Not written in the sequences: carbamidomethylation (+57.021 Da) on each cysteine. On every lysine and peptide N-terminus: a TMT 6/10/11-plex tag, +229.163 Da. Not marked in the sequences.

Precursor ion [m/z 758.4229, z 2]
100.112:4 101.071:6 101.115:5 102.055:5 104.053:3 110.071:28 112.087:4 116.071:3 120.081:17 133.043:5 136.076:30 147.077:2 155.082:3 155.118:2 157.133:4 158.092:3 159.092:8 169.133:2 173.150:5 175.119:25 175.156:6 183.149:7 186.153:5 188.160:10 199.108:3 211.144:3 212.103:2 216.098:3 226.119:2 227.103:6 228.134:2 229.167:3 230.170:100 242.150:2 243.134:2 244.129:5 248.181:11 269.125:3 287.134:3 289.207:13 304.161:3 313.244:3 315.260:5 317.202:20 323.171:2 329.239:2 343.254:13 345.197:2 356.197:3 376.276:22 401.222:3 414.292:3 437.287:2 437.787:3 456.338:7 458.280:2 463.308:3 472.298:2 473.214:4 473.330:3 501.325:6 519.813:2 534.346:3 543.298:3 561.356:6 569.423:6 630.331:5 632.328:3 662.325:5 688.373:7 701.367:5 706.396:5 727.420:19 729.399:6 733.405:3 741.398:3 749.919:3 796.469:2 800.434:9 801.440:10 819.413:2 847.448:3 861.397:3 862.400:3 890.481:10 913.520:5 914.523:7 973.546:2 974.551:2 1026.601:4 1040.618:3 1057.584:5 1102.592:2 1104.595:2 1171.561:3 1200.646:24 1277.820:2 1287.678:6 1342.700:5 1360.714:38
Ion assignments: 175.119 y1+ +R, 304.161 y2+ +E, 973.546 y8+, 1102.592 y9+ +E, 317.202 b1+ +S, 543.298 b3+ +PE, 630.331 b4+ +S, 729.399 b5+ +V, 800.434 b6+ +A, 913.520 b7+ +L, 1026.601 b8+ +I, 158.092 y1-NH3+, 287.134 y2-NH3+, 473.214 y3-NH3+, 289.207 a1+, 102.055 E immonium, 112.087 R-NH3 immonium, 159.092 W immonium, 230.170 tag ion, 801.440 b6+ isotope, 974.551 y8+ isotope
Call: SPESVALIWER
Match probability: 99%
Theoretical neutral mass: 1514.8296 Da | Precursor mass error: +1.1 ppm | Share of listed intensity explained: 34% | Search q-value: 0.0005 | From protein: Acetyl-coenzyme A synthetase 2-like, mitochondrial (ACSS1, Q9NUB1) | Protein positions: 122-132 | Taxon: Homo sapiens

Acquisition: Species: Homo sapiens. Proteins were digested with trypsin. Spectra from Q Exactive HF-X. Fragment m/z values are singly charged equivalents where a charge could be assigned, and as recorded otherwise.